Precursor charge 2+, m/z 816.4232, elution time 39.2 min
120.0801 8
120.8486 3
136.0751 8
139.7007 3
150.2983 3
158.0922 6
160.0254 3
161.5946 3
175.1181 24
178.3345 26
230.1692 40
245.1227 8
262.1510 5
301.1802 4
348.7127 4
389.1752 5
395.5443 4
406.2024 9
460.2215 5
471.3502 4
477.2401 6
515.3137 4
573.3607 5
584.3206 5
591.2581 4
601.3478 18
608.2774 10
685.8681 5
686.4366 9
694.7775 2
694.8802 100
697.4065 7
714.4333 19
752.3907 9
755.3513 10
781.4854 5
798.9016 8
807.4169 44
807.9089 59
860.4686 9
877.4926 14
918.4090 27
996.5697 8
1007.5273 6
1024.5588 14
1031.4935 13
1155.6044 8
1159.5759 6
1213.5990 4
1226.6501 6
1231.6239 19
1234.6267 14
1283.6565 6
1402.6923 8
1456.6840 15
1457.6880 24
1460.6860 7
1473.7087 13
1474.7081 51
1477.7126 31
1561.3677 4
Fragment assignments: y1 (175.1181), y2 (262.1510), y4 (406.2024), y5 (477.2401), y6 (608.2774), y7 (755.3513), y8 (918.4090), y9 (1031.4935), y10^2 (694.8802), y11^2 (752.3907), b3 (601.3478), b4 (714.4333), b5 (877.4926), b6 (1024.5588), b7 (1155.6044), b8 (1226.6501), b9 (1283.6565), y1-NH3 (158.0922), y2-NH3 (245.1227), y4-NH3 (389.1752), y6-NH3 (591.2581), y10-H2O^2 (685.8681), b3-NH3 (584.3206), b4-NH3 (697.4065), b5-NH3 (860.4686), b6-NH3 (1007.5273), a3 (573.3607), a4 (686.4366), a6 (996.5697), p-H2O^2 (807.4169), p-NH3^2 (807.9089), internal K[+229.1629]I (471.3502), immonium F (120.0801), immonium Y (136.0751), tag ion (230.1692)
Suggested sequence: QDK[+229.1629]IYFMAGSSR
P(correct): 99%
Modifications: a TMT 6/10/11-plex tag on K3
Backbone bonds with an ion: 11 of 11
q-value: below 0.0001
Protein match: Endoplasmin (HSP90B1, P14625)
Protein positions: 535-546
Precursor neutral mass: 1630.832 Da

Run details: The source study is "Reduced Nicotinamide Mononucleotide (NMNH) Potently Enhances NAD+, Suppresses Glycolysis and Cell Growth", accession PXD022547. Species: Homo sapiens. Experimental condition: material: cultured cells. Enzymatic digestion was performed using trypsin. Setup: Orbitrap Fusion Lumos, HCD.